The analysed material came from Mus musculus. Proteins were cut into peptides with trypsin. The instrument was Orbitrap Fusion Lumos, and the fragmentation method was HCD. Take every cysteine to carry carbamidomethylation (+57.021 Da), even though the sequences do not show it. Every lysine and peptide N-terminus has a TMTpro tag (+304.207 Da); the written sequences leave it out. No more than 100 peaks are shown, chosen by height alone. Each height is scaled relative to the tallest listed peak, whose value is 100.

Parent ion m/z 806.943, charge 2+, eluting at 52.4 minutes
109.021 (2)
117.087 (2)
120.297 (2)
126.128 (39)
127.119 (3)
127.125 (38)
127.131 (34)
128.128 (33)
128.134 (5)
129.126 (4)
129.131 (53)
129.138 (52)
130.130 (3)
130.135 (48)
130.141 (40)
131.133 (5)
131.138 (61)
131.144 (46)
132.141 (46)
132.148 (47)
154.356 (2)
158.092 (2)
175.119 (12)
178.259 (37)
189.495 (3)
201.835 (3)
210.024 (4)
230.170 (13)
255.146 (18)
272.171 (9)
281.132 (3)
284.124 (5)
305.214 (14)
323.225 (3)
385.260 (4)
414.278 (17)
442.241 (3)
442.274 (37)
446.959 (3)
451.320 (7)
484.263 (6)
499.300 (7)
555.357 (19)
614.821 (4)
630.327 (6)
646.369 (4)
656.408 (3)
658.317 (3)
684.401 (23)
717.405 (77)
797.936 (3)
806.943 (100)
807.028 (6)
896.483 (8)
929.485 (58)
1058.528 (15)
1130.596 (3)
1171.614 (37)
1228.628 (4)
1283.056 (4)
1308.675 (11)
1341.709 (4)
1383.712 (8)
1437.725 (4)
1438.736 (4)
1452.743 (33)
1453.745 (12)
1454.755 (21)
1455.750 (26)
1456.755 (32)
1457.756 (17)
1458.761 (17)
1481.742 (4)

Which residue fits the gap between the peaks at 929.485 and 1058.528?
Spacing 129.043 -> glutamate (E), residue mass 129.043.

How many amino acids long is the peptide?
Peptide length = 12 residues.

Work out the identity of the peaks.
175.119 y_1 +R | 272.171 y_2 +P | 385.260 y_3 +L | 499.300 y_5 +GG | 646.369 y_6 +F | 717.405 y_7 +A | 929.485 y_9 +PD | 1058.528 y_10 +E | 442.274 b_1 +H | 555.357 b_2 +L | 684.401 b_3 +E | 896.483 b_5 +PD | 484.263 b_6^2 +A | 1171.614 b_8 +FG | 1228.628 b_9 +G | 614.821 b_9^2 | 1341.709 b_10 +L | 158.092 y_1-NH3 | 255.146 y_2-NH3 | 414.278 a_1 | 656.408 a_3 | 797.936 parent-H2O^2 | 806.943 parent^2 | 284.124 internal PDA | 305.214 tag ion | 126.128 tag reporter | 127.119 tag reporter | 127.125 tag reporter | 127.131 tag reporter | 128.128 tag reporter | 128.134 tag reporter | 129.126 tag reporter | 129.131 tag reporter | 129.138 tag reporter | 130.130 tag reporter | 130.135 tag reporter | 130.141 tag reporter | 131.133 tag reporter | 131.138 tag reporter | 131.144 tag reporter | 132.141 tag reporter | 132.148 tag reporter

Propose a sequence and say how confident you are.
HLEPDAFGGLPR - 99%

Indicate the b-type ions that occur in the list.
b1, b2, b3, b5, b6, b8, b9 and b10.

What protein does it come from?
Carboxypeptidase N subunit 2 (Cpn2, Q9DBB9), residues 87 to 98.

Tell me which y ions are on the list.
y1, y2, y3, y5, y6, y7, y9 and y10.

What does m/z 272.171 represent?
m/z 272.171 is labelled y_2, which refers to the last 2 residues (PR), charge 1+.